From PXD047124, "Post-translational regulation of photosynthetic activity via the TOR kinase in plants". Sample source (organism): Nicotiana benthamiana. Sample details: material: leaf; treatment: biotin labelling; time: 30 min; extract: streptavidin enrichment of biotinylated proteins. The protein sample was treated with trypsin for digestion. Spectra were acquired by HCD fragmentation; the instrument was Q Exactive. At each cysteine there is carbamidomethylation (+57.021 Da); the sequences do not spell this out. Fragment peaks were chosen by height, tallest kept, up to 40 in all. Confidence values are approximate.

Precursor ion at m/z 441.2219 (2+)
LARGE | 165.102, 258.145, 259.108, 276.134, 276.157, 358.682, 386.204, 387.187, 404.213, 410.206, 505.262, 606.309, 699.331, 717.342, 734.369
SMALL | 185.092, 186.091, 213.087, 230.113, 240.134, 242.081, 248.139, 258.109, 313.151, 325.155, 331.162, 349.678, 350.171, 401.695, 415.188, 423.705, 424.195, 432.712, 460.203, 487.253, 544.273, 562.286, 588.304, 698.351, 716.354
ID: FQTTQEK (99%)
PTMs: none; Chemical formula: C38H60N10O14; Calculated monoisotopic mass: 880.4290 Da; Error: +0.2 ppm; Matched intensity: 67%; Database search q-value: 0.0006; Neutral mass: 880.429 Da; Order taken from the database: E6-K7
Assignments: 276.157 y(2) +EK; 404.213 y(3) +Q; 505.262 y(4) +T; 606.309 y(5) +T; 734.369 y(6) +Q; 276.134 b(2) +FQ; 258.145 y(2)-18; 386.204 y(3)-18; 387.187 y(3)-17; 487.253 y(4)-18; 588.304 y(5)-18; 716.354 y(6)-18; 717.342 y(6)-17; 358.682 y(6)-18^2; 259.108 b(2)-17; 248.139 a(2); 432.712 parent-17^2; 230.113 int. QT; 258.109 int. QE; 313.151 int. QTT-18; 331.162 int. QTT; 460.203 int. TTQE